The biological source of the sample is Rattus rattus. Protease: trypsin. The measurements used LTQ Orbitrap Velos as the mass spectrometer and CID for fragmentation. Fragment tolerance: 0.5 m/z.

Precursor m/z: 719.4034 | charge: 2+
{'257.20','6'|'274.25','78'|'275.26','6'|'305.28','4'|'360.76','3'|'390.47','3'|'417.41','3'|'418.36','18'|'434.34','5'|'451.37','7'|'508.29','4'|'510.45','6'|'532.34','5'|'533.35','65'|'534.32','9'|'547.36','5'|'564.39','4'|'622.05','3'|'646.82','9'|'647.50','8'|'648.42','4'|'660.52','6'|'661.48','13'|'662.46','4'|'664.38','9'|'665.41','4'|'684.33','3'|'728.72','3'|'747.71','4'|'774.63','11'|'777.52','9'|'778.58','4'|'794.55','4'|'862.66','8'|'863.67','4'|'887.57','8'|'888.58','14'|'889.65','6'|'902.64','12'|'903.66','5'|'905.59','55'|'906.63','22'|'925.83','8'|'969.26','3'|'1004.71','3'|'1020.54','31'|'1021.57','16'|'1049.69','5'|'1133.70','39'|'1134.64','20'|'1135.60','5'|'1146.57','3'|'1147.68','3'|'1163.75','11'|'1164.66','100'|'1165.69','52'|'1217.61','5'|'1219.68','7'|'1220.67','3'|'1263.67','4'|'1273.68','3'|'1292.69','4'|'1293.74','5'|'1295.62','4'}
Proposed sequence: [iTRAQ8plex]-LDQLQFDVR (confidence 99%)
PTMs: an iTRAQ 8-plex tag on the N-terminus | Precursor mass error: -0.5 ppm | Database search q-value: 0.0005 | Stretches of unproven order: none
Peak labels: 274.25 y2 | 664.38 y5 | 777.52 y6 | 905.59 y7 | 1020.54 y8 | 418.36 b1 | 533.35 b2 | 661.48 b3 | 774.63 b4 | 902.64 b5 | 1049.69 b6 | 1164.66 b7 | 1263.67 b8 | 257.20 y2-NH3 | 887.57 y7-H2O | 888.58 y7-NH3 | 1146.57 b7-H2O | 1147.68 b7-NH3 | 390.47 a1 | 534.32 b2 13C | 662.46 b3 13C | 665.41 y5 13C | 778.58 y6 13C | 889.65 y7-NH3 13C | 903.66 b5 13C | 906.63 y7 13C | 1021.57 y8 13C | 1165.69 b7 13C